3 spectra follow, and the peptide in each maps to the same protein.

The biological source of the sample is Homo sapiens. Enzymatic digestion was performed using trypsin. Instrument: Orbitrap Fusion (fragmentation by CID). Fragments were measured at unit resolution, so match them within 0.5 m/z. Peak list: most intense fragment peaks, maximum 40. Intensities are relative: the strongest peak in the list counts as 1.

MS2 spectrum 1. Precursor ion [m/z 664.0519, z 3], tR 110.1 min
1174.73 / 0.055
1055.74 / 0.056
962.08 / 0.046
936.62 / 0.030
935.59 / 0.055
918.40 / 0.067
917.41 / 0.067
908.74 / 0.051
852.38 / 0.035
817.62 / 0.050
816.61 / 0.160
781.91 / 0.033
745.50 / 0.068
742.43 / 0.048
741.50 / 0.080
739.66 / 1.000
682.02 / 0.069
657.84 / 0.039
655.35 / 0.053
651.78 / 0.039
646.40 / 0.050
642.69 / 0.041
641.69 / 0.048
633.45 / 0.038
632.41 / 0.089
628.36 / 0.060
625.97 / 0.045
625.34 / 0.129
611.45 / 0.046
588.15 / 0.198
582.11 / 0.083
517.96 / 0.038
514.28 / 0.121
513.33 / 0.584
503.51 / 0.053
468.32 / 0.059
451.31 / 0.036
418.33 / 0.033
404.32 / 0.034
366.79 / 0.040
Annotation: 513.33 y4, 628.36 y5 +D, 741.50 y6 +L, 935.59 y7 +H[Carbamidomethyl], 468.32 y7^2+, 1174.73 y10 +PAA, 588.15 y10^2+, 404.32 b1 +[TMTpro]-V, 503.51 b2 +V, 632.41 b3 +E, 745.50 b4 +I, 816.61 b5 +A, 1055.74 b8 +PAA, 625.34 b9^2+ +H[Carbamidomethyl], 682.02 b10^2+ +L, 739.66 b11^2+ +D, 908.74 b14^2+ +PQL, 611.45 y5-NH3, 514.28 y4 isotope, 633.45 b3 isotope, 742.43 y6 isotope, 817.62 b5 isotope, 936.62 y7 isotope
Possible peptides:
1. [TMTpro]-VVEIAPAAH[Carbamidomethyl]LDPQLR - 90%

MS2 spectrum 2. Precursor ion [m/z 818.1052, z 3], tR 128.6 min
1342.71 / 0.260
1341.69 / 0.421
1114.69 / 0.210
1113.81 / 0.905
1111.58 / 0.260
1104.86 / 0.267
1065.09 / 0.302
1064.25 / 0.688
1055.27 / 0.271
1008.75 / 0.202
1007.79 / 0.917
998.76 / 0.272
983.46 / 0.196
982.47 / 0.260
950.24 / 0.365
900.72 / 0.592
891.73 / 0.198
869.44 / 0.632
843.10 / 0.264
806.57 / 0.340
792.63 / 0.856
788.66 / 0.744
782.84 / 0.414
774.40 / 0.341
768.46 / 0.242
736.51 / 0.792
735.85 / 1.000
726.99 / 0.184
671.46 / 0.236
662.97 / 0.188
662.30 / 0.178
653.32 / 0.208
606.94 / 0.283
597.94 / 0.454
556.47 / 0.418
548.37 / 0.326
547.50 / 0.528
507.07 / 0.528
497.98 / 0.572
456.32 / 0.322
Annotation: 653.32 y6, 768.46 y7 +D, 869.44 y8 +T, 982.47 y9 +I, 774.40 b4, 456.32 b5^2+ +H, 507.07 b6^2+ +T, 606.94 b8^2+ +VT, 735.85 b10^2+ +EE, 792.63 b11^2+ +I, 843.10 b12^2+ +T, 900.72 b13^2+ +D, 950.24 b14^2+ +V, 1007.79 b15^2+ +D, 1064.25 b16^2+ +L, 1113.81 b17^2+ +V, 788.66 b18^3+ +H, 726.99 b10-H2O^2+, 891.73 b13-H2O^2+, 998.76 b15-H2O^2+, 1055.27 b16-H2O^2+, 1104.86 b17-H2O^2+, 556.47 y10^2+ or b7^2+, 662.30 y12-H2O^2+ or b9-H2O^2+, 671.46 y12^2+ or b9^2+, 1111.58 y10 or b7, 1341.69 y12 or b9, 983.46 y9 isotope
Possible peptides:
1. [TMTpro]-LQVEHTVTEEITDVDLVHA - 99%

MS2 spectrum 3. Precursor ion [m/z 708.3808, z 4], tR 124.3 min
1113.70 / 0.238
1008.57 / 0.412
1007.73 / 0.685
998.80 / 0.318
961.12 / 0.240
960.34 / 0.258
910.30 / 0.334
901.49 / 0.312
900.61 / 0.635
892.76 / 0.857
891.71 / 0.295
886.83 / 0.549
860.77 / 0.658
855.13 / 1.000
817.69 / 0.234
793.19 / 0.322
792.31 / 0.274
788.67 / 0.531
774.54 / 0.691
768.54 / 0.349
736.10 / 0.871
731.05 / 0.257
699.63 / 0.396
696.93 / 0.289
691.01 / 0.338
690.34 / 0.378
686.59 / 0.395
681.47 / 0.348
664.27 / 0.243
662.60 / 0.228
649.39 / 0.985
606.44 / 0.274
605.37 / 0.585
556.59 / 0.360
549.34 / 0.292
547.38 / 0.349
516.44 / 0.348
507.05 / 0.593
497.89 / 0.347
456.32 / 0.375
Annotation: 605.37 y5, 817.69 y7 +LV, 860.77 y15^2+, 910.30 y16^2+ +V, 960.34 y17^2+ +T, 686.59 y18^3+ +H, 774.54 b4, 456.32 b5^2+ +H, 507.05 b6^2+ +T, 556.59 b7^2+ +V, 736.10 b10^2+ +TEE, 792.31 b11^2+ +I, 900.61 b13^2+ +TD, 1007.73 b15^2+ +VD, 1113.70 b17^2+ +LV, 788.67 b18^3+ +H, 855.13 b20^3+ +AQ, 892.76 b21^3+ +I, 662.60 b9-H2O^2+, 891.71 b13-H2O^2+, 606.44 y5 isotope
Possible peptides:
1. [TMTpro]-LQVEHTVTEEITDVDLVHAQIH - 99%

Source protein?
Pyruvate carboxylase, mitochondrial (PC, P11498).

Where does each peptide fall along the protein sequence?
VVEIAPAAHLDPQLR (274-288), LQVEHTVTEEITDVDLVHA (329-347), LQVEHTVTEEITDVDLVHAQIH (329-350).

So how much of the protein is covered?
3% of the protein: 37 of 1178 residues.